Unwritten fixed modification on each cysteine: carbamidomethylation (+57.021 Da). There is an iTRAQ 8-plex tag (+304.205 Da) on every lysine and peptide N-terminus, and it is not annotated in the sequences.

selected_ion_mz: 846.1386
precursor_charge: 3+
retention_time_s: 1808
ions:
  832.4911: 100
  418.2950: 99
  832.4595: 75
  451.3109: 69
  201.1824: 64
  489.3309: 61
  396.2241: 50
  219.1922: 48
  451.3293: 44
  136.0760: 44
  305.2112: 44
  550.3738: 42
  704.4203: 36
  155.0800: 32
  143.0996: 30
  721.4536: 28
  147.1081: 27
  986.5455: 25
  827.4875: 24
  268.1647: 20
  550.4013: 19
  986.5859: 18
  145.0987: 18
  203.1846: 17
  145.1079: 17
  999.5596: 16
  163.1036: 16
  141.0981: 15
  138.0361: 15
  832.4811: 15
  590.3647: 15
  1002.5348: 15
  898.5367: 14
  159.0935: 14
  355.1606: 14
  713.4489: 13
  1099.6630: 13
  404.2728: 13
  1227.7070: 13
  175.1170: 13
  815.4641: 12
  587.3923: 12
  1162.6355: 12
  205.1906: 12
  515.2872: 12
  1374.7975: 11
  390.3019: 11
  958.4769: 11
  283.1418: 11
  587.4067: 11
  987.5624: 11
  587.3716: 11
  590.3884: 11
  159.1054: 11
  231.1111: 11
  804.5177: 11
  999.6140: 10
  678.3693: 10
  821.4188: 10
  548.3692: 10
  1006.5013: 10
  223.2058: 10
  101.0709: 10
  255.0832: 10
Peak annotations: y1 +K 451.31; y3 +YV 713.45; y4 +N 827.49; y5 +A 898.54; y6 +T 999.56; y7 +Y 1162.64; b1 +I 418.30; b2 +A 489.33; b3 +T 590.39; b4 +N 704.42; b5 +Q 832.48; b7 +PG 986.55; b8 +L 1099.66; b9 +Q 1227.71; b5-17 815.46; a1 390.30; int PGL 268.16; int QPGL 396.22; imm. Q 101.07; imm. Y 136.08; tag ion 305.21
Peptide: IATNQPGLQFYTANYVK, probability 99%
Chemical formula: C103[13C]14H182N28[15N]2O32; Calculated mass: 2535.3947 Da; Error: -0.3 ppm; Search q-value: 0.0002

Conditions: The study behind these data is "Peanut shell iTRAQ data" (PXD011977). Sample origin: Arachis hypogaea. The protease here was trypsin. The peptides were measured on TripleTOF 5600.